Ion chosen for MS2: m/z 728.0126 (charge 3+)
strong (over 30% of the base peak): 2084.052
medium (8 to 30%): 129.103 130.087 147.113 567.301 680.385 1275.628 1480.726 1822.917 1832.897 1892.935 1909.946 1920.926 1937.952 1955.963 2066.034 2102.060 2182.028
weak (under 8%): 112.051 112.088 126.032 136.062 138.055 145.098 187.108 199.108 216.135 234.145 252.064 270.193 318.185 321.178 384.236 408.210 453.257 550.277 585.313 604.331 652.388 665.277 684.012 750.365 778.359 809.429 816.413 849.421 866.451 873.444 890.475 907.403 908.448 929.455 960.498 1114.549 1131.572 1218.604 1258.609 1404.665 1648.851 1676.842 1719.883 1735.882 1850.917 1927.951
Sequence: RLNS[Phospho]NLEGSGNAERPVSSSK [99%]
Mods: phosphorylation on S4; Molecular formula: C84H145N30O36P; Backbone bonds with an ion: 13 of 19; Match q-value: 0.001; Protein: Uncharacterized protein (A0A913XDS2); Position in protein: 93-112; Neutral mass: 2181.016 Da; Order taken from the database: R1-L2, G10-R14, P15-V16
Fragment ions: R-NH3 immonium (112.088), y1-H2O (129.103), y1-NH3 (130.087), y1 (147.113), y2-H2O (216.135), y2 (234.145), b2 (270.193), y3 (321.178), b3 (384.236), y4 (408.210), b4-H3PO4 (453.257), b5-H3PO4 (567.301), y6 (604.331), b5 (665.277), b6-H3PO4 (680.385), a6 (750.365), b6 (778.359), b7-H3PO4 (809.429), y16 2+ (816.413), b8-H3PO4 (866.451), b7 (907.403), y11-NH3 (1114.549), y11 (1131.572), y12 (1218.604), y13-NH3 (1258.609), y13 (1275.628), y14 (1404.665), b14-H3PO4 (1480.726), b16-H3PO4 (1676.842), b18-H3PO4 (1850.917), y19-H3PO4 (1927.951), b19-H3PO4 (1937.952), parent (2182.028)

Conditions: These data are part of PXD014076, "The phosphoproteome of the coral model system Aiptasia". Taxonomy: Exaiptasia diaphana. The sample: material: whole anemones; extract: TiO2 phosphopeptide enrichment after high pH fractionation. Peptides were produced with trypsin as the protease. Fragment m/z values are singly charged equivalents where a charge could be assigned, and as recorded otherwise.